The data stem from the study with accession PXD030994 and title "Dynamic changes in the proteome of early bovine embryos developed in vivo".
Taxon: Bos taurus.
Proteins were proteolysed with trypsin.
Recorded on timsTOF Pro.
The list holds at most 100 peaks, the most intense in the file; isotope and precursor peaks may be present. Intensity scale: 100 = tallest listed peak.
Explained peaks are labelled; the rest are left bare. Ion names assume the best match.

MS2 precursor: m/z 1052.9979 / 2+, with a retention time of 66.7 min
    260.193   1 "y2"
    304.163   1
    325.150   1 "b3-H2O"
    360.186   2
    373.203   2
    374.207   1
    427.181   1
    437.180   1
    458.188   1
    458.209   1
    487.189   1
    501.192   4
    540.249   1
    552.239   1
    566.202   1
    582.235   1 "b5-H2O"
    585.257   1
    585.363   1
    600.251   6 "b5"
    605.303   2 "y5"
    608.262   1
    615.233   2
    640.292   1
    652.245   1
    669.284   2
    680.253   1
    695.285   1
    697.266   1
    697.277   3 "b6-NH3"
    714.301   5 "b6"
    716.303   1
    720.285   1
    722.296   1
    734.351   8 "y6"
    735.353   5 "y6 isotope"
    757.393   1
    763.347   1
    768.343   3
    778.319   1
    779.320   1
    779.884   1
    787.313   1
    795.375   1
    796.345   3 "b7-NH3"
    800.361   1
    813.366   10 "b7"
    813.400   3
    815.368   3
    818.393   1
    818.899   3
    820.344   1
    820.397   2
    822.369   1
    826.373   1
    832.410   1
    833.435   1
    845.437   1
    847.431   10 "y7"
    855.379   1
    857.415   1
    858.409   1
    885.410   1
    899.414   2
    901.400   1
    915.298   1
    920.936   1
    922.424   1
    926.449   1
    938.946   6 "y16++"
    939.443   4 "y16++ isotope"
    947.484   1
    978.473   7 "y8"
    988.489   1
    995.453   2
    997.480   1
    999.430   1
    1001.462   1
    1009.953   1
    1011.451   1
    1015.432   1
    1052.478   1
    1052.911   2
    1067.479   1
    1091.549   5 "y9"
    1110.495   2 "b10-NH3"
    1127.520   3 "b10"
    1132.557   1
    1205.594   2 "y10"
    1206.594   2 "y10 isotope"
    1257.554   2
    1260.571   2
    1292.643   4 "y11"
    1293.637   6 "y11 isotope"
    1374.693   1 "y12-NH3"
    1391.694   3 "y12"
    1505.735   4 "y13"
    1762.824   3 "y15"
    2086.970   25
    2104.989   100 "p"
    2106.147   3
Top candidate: VENQENVSNLMIEDTELK (99%)
Chemical formula: C87H145N23O35S
Precursor mass error: -8.6 ppm
Explained intensity: 62%
Cleavages seen: 12 of 17
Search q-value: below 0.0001